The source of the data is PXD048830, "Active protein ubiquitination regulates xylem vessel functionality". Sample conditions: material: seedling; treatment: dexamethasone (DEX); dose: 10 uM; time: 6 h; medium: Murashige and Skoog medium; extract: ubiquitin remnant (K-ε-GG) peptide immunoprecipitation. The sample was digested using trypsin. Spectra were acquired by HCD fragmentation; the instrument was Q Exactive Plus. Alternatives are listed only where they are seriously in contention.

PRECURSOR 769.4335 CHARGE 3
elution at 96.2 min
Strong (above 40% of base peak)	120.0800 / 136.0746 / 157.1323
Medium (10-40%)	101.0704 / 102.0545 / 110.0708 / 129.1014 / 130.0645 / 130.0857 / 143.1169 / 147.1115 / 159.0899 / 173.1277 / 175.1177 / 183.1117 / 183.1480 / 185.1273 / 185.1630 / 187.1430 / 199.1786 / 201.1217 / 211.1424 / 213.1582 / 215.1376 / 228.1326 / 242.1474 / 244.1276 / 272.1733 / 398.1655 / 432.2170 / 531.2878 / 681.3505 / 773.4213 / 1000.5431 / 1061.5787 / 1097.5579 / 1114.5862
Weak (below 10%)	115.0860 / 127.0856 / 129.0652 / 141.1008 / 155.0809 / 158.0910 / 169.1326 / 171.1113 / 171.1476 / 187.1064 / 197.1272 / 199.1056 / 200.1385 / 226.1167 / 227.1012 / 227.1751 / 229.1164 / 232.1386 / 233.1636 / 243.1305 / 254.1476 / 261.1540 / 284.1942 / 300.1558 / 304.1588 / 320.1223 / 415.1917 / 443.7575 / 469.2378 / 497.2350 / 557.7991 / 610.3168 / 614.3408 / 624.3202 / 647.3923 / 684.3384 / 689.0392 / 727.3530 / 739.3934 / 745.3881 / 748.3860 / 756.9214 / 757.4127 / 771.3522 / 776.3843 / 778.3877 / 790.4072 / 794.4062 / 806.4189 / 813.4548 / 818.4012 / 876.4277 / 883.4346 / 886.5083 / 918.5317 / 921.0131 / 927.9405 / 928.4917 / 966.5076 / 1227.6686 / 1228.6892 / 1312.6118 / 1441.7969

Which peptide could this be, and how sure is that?
  AIGPQDVLATLLNNLK[+114.0429]VQER: very high

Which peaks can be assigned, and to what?
y1+ +R 175.12 | y2+ +E 304.16 | y3+ +Q 432.22 | y4+ +V 531.29 | y5+ +K[+114.0429] 773.42 | y6+ +L 886.51 | y6++ 443.76 | y7+ +N 1000.54 | y8+ +N 1114.59 | y8++ 557.80 | y9+ +L 1227.67 | y9++ 614.34 | y11+ +TL 1441.80 | y12++ +A 756.92 | y13++ +L 813.45 | y18++ 1061.58 | b2+ +AI 185.13 | b3+ +G 242.15 | b7+ 681.35 | b10+ +LAT 966.51 | y1-NH3+ 158.09 | y3-NH3+ 415.19 | y8-NH3+ 1097.56 | a2+ 157.13 | internal VLA 284.19 | internal GPQD 398.17 | Imm-Q 101.07 | Imm-E 102.05

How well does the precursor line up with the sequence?
By calculation the m/z is 769.4324, which means an error of +1.4 ppm.